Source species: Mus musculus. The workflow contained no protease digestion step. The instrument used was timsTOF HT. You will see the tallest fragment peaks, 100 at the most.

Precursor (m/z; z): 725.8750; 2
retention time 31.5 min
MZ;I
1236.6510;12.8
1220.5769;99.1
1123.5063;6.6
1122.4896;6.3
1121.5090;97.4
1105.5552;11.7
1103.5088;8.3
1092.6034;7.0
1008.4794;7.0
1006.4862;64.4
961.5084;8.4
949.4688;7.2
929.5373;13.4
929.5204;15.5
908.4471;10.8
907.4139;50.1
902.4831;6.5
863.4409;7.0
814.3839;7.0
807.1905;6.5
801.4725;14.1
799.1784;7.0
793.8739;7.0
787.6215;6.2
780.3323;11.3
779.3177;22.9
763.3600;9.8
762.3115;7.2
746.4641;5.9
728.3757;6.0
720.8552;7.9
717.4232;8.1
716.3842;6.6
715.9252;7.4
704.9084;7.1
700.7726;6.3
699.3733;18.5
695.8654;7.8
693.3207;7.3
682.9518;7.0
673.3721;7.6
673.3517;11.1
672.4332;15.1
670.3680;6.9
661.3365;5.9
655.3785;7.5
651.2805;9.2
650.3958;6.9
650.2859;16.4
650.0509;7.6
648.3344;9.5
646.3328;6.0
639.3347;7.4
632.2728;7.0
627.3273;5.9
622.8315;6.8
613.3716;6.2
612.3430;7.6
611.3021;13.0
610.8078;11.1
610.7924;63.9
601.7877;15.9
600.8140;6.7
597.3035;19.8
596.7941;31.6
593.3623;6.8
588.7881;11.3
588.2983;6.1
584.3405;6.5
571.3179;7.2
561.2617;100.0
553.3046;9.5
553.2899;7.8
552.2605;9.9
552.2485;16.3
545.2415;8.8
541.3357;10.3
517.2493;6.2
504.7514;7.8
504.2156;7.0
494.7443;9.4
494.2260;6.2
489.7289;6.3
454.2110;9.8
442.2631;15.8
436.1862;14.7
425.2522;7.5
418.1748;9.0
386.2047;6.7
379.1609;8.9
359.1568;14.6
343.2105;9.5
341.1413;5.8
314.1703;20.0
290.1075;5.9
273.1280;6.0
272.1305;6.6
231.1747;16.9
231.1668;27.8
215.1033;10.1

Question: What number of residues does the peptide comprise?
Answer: Residues: 13.

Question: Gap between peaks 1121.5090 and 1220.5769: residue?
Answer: The spacing of 99.0679 matches valine (V), whose residue mass is 99.0684.

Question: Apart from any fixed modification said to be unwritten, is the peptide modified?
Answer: No.

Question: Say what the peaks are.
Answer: 231.1668: y2 +VL, 672.4332: y6, 801.4725: y7 +E, 929.5373: y8 +Q, 1092.6034: y9 +Y, 1236.6510: y11 +GS, 215.1033: b2 +DV, 359.1568: b4 +GS, 650.2859: b6 +YQ, 779.3177: b7 +E, 907.4139: b8 +K, 454.2110: b8++, 1006.4862: b9 +V, 1121.5090: b10 +D, 561.2617: b10++, 1220.5769: b11 +V, 610.7924: b11++, 341.1413: b4-H2O, 504.2156: b5-H2O, 632.2728: b6-H2O, 494.7443: b9-H2O++, 1103.5088: b10-H2O, 552.2485: b10-H2O++, 601.7877: b11-H2O++, 314.1703: int VDV, 379.1609: int SYQ, 386.2047: int QEK, 436.1862: int GSYQ

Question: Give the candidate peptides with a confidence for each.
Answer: {"DVGSYQEKVDVVL": "very strong"}

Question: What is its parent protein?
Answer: Scavenger receptor cysteine-rich domain-containing protein DMBT1 (Dmbt1, Q60997), residues 2003 to 2015.